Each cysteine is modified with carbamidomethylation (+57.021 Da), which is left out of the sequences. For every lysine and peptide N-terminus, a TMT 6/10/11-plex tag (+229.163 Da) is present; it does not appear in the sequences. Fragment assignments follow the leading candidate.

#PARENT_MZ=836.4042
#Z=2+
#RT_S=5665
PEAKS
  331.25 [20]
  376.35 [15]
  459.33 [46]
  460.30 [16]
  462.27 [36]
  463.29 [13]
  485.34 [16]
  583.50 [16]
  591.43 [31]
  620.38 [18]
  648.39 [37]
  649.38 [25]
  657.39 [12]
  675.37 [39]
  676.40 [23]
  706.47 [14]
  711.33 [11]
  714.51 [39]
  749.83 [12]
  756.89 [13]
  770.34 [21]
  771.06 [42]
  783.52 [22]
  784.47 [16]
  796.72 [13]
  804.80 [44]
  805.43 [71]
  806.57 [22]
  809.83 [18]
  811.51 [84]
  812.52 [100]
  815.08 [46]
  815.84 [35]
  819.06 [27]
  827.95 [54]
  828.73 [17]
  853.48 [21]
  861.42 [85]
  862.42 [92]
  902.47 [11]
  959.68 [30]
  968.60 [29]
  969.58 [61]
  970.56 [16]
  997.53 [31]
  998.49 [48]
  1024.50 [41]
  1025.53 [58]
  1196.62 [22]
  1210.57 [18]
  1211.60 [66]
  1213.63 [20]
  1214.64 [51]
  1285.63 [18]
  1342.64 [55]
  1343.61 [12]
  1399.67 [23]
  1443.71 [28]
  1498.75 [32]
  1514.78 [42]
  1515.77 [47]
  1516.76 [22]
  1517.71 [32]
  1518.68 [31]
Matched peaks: 459.33 [y4], 675.37 [y6 +SE], 861.42 [y8 +GE], 331.25 [b1 +T], 811.51 [b4 +M[Oxidation]WF], 997.53 [b6 +GE], 1213.63 [b8 +SE], 657.39 [y6-H2O], 783.52 [a4]
Candidate sequences: {"TM[Oxidation]WFGESEANVR": 0.65}

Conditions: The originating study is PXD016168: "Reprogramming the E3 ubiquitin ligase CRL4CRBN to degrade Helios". The sample under study is from Homo sapiens. Sample conditions: run type: fraction series; strain: Jurkat; material: cells; health: T-cell acute lymphoblastic leukemia cell line; time: 4 hours; tmt channels: vehicle (DMSO) x3, ALV1 1 µM, ALV2 1 µM; fraction: 22. Protease used: trypsin. Setup: Orbitrap Fusion Lumos, CID. Fragment tolerance: 0.5 m/z.